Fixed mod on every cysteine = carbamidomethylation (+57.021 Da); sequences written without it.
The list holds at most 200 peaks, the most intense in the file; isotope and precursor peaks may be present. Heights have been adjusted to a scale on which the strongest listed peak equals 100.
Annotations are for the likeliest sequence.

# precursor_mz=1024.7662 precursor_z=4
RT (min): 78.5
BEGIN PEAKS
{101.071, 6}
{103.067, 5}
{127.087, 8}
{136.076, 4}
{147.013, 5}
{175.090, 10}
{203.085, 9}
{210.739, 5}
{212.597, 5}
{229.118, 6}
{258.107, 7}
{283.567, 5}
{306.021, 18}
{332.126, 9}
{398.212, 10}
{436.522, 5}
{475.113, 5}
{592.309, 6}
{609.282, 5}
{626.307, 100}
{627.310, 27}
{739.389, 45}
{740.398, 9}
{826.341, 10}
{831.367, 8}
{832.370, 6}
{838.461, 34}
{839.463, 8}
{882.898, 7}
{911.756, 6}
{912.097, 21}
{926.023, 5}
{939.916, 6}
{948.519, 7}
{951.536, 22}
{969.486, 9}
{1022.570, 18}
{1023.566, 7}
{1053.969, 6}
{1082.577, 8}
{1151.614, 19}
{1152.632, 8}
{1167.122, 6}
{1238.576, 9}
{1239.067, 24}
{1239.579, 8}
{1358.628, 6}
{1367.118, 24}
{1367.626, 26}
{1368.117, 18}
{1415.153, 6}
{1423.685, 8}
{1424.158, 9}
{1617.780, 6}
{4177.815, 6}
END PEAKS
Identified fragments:
ion	m/z
y3	398.21
y5	626.31
y6	739.39
y7	838.46
y8	951.54
y9	1022.57
y10	1151.61
b2	203.09
b3	332.13
b7	831.37
b14^2+	826.34
b15^2+	882.90
b17^2+	939.92
b19^2+	1053.97
b22^2+	1238.58
b24^2+	1367.12
b24^3+	911.76
b25^2+	1423.69
y5-NH3	609.28
b24-NH3^2+	1358.63
b25-NH3^2+	1415.15
a2	175.09
int(EV)	229.12
int(EQ)	258.11
Q immonium	101.07
Y immonium	136.08
y5 isotope	627.31
y6 isotope	740.40
b7 isotope	832.37
y7 isotope	839.46
y9 isotope	1023.57
b22^2+ isotope	1239.07
b22^2+ 2nd isotope	1239.58
b24^2+ isotope	1367.63
b24^2+ 2nd isotope	1368.12
Suggested sequence: AMEVDERPTEQYSDIGGLDKQIQELVEAIVLPMNHK - 0.90
Molecular formula: C177H287N47O60S2
Precursor mass error: +1.6 ppm
Matched intensity: 78%
Cleavages seen: 17 of 35
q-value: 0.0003
Taxon: Homo sapiens

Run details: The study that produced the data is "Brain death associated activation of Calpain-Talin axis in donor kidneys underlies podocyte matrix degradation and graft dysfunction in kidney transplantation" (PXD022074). Sample source (organism): Homo sapiens. Sample conditions: run type: fraction series; material: kidney cortex biopsy, pooled; fraction: gel slice 14. The proteins had been digested by trypsin. Source instrument: Q Exactive HF.